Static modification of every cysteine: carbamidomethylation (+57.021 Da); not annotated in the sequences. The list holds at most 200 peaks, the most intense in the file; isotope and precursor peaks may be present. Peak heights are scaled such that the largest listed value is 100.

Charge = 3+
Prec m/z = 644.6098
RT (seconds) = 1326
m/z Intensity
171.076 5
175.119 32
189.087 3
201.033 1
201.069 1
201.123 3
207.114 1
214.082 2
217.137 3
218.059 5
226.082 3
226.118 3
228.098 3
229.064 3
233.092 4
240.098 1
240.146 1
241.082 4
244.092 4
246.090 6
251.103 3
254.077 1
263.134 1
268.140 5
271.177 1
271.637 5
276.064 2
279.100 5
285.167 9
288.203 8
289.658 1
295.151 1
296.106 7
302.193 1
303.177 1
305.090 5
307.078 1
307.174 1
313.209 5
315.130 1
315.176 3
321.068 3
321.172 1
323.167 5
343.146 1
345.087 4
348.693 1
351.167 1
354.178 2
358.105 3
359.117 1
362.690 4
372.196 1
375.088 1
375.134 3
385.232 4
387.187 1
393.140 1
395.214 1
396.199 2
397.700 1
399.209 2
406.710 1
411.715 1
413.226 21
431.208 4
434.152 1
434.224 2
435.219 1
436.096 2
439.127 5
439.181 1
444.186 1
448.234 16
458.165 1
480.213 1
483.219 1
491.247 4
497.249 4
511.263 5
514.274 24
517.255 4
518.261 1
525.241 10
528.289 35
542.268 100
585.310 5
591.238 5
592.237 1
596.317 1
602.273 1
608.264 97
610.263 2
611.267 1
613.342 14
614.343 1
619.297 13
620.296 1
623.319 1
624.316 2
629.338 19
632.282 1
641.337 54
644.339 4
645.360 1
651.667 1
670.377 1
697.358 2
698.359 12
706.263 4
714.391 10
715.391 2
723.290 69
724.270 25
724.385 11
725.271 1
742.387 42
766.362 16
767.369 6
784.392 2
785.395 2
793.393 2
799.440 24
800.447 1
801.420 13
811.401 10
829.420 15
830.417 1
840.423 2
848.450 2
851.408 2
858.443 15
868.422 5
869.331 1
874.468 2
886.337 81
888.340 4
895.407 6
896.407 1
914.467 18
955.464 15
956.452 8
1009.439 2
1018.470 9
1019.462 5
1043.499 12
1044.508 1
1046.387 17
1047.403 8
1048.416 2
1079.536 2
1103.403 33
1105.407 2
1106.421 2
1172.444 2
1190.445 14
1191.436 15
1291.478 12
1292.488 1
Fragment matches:
y1 +R	175.119
y2 +I	288.203
y3 +C	448.234
y4 +C	608.264
y5 +D	723.290
y7 +CY	1046.387
y8 +G	1103.403
y9 +S	1190.445
y10 +T	1291.478
b2 +RQ	285.167
b3 +Q	413.226
b3++	207.114
b4 +E	542.268
b4++	271.637
b5 +V	641.337
b5++	321.172
b6 +T	742.387
b7 +S	829.420
y2-NH3	271.177
y3-NH3	431.208
y4-NH3	591.238
y5-NH3	706.263
y6-NH3	869.331
b2-NH3	268.140
b3-H2O	395.214
b3-NH3	396.199
b4-NH3	525.241
b5-NH3	624.316
b6-H2O++	362.690
b7-H2O	811.401
b8-H2O	868.422
a3	385.232
a4	514.274
a5	613.342
a6	714.391
a7	801.420
int TS-H2O	171.076
int TS	189.087
int VT	201.123
int GC	218.059
int YD-CO	251.103
int DC	276.064
int YD	279.100
int SGC	305.090
int CC	321.068
int CCI	434.152
int DCC	436.096
int CYD	439.127
y4-NH3 isotope	592.237
a5 isotope	614.343
a6 isotope	715.391
b7 isotope	830.417
y10 isotope	1292.488
First choice: RQQEVTSGCYDCCIR (prob. 99%)
Mods: only the fixed ones
Calculated mass: 1930.8084 Da
Matched intensity: 58%
Backbone bonds with an ion: 12 of 14
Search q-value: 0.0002

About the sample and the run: The proteins had been digested by trypsin. What were the spectra measured on? Q Exactive.